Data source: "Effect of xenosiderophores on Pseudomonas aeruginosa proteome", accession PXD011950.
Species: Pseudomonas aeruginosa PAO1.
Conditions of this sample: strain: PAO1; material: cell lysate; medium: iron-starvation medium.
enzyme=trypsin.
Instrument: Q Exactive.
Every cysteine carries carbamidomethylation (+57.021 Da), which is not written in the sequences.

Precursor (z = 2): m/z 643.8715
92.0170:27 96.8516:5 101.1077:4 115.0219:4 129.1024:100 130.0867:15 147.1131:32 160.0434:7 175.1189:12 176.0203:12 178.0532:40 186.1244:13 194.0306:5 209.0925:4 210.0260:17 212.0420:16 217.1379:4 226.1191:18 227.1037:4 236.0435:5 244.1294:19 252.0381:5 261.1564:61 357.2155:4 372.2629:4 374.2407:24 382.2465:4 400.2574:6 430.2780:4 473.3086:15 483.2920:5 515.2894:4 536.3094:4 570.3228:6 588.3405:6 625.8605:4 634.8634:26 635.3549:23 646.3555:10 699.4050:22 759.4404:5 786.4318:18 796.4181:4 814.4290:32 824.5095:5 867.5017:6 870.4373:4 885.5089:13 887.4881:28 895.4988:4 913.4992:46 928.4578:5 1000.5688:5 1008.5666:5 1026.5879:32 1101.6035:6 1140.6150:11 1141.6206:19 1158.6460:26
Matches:
- KGTLTSPEVLNK: very high, 99%
Modifications: none | Chemical formula: C56H99N15O19 | Matched intensity: 74% | Taxon: Pseudomonas aeruginosa
Labelled peaks:
129.1024  y1-H2O
261.1564  y2
913.4992  b9
147.1131  y1
1026.5879  b10
814.4290  b8
887.4881  y8
1158.6460  y11
634.8634  p-H2O^2+
374.2407  y3
635.3549  p-NH3^2+
699.4050  y6
1141.6206  y11-NH3
244.1294  y2-NH3
786.4318  y7
473.3086  y4
130.0867  y1-NH3
186.1244  b2
885.5089  a9
1140.6150  b11
1101.6035  y10
400.2574  b4
588.3405  b6
570.3228  b6-H2O
1000.5688  y9
483.2920  b5-H2O
1008.5666  b10-H2O
895.4988  b9-H2O
796.4181  b8-H2O
209.0925  PE-H2O internal
382.2465  b4-H2O
357.2155  y3-NH3
372.2629  a4
227.1037  PE internal
101.1077  a1